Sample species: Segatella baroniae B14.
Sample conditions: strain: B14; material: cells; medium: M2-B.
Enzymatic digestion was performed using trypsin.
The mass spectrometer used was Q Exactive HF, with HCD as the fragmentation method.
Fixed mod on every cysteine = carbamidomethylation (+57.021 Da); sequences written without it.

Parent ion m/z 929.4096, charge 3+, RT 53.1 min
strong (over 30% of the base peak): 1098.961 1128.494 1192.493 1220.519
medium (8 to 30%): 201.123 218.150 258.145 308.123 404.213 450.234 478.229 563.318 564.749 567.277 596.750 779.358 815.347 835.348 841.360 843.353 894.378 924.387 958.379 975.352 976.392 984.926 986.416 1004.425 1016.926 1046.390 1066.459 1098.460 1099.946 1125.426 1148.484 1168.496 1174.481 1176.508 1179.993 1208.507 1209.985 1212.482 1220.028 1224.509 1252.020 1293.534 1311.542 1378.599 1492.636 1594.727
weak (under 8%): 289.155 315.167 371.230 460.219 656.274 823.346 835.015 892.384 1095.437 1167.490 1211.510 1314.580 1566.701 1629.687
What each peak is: 218.150 y2 +AK; 404.213 y4 +GE; 567.277 y5 +Y; 843.353 y7 +M[Oxidation]E; 958.379 y8 +D; 1095.437 y9 +H; 1192.493 y10 +P; 596.750 y10^2; 1378.599 y12 +SV; 1492.636 y13 +N; 1629.687 y14 +H; 815.347 y14^2; 924.387 y16^2 +SM; 1016.926 y18^2 +GQ; 1098.460 y19^2 +Y; 1179.993 y20^2 +Y; 1208.507 y21^2 +G; 1252.020 y22^2 +S; 835.015 y22^3; 371.230 b4; 1594.727 b15; 1220.519 b22^2; 201.123 y2-17; 779.358 y7-64; 894.378 y8-64; 1128.494 y10-64; 1174.481 y10-18; 564.749 y10-64^2; 892.384 y16-64^2; 984.926 y18-64^2; 1066.459 y19-64^2; 1176.508 y21-64^2; 1211.510 b22-18^2; 1311.542 b24-18^2; 258.145 internal GIS; 308.123 internal SGY; 315.167 internal GISG; 835.348 y22^3 13C; 1098.961 y19^2 13C
ID: LGISGYYGQSMHNSVPHDM[Oxidation]EYGEAK
Confidence in the match: 0.99
Competing matches: -
Calculated monoisotopic mass: 2785.2112 Da | Intensity explained: 73% | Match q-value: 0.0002 | Species: Segatella baroniae | Precursor neutral mass: 2785.207 Da